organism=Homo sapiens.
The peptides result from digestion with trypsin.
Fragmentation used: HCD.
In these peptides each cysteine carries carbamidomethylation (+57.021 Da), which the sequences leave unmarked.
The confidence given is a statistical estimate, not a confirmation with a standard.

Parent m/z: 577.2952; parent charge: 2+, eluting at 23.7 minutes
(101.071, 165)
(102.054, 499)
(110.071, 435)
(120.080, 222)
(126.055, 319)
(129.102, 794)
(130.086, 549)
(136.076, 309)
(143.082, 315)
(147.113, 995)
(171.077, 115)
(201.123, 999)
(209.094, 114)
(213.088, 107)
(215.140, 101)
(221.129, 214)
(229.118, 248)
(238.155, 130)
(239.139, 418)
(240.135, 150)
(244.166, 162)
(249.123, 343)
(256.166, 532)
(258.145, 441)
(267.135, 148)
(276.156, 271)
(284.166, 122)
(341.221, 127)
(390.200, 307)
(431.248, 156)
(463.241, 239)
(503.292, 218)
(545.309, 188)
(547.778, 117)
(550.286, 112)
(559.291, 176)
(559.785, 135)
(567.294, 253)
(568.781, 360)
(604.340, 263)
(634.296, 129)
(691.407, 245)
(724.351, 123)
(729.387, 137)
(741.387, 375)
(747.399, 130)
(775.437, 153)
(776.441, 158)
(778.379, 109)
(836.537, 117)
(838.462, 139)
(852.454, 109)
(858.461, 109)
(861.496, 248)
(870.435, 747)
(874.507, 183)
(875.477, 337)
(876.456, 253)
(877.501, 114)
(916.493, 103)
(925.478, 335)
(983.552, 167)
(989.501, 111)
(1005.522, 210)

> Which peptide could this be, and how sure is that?
(ac)-QIEHTLNEK
Chance of being right: 99%

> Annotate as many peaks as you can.
147.113 (y1), 276.156 (y2), 390.200 (y3), 503.292 (y4), 604.340 (y5), 741.387 (y6), 870.435 (y7), 171.077 (b1), 284.166 (b2), 129.102 (y1-18), 130.086 (y1-17), 258.145 (y2-18), 724.351 (y6-17), 267.135 (b2-17), 143.082 (a1), 256.166 (a2), 568.781 (precursor-17^2+), 101.071 (Imm-Q), 102.054 (Imm-E), 110.071 (Imm-H)

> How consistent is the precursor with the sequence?
The theoretical m/z is 577.2960, which gives an error of -1.4 ppm.

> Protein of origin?
cAMP-dependent protein kinase catalytic subunit alpha (PRKACA, P17612), residues 85 to 93 (shared; other genes: 1).

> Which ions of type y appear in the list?
y1, y2, y3, y4, y5, y6 and y7.